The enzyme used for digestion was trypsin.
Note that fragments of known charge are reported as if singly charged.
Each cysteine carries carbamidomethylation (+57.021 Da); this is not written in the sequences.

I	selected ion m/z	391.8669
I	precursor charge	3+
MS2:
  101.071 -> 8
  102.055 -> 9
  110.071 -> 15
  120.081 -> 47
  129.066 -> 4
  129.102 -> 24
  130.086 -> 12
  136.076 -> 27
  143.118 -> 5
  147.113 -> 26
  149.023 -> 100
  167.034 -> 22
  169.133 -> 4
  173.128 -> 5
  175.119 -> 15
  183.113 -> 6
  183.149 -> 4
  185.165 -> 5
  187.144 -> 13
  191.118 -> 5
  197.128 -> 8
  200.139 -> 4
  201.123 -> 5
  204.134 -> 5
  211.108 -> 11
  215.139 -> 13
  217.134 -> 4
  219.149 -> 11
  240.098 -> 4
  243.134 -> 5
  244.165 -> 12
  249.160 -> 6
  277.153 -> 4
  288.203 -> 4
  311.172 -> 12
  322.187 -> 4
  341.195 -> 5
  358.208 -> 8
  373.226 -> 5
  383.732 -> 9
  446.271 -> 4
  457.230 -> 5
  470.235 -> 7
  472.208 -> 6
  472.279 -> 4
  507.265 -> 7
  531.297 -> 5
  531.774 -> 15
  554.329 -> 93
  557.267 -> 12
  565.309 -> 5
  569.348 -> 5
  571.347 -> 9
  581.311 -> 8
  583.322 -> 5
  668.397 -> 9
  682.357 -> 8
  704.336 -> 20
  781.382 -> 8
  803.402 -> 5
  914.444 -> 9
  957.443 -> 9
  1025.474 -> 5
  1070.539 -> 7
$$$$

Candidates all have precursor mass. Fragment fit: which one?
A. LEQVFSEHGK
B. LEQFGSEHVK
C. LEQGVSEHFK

LEQVFSEHGK, labeled A. The b and y ion matches total 8 for A, 3 for B and 3 for C.

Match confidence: 99%
Peak identities: 101.07 (Q immonium), 102.06 (E immonium), 110.07 (H immonium), 120.08 (F immonium), 129.10 (y1-H2O), 130.09 (y1-NH3), 147.11 (y1), 204.13 (y2), 215.14 (a2), 243.13 (b2), 341.20 (y3), 457.23 (y8-H2O++), 470.24 (y4), 557.27 (y5), 704.34 (y6), 803.40 (y7), 914.44 (y8-NH3)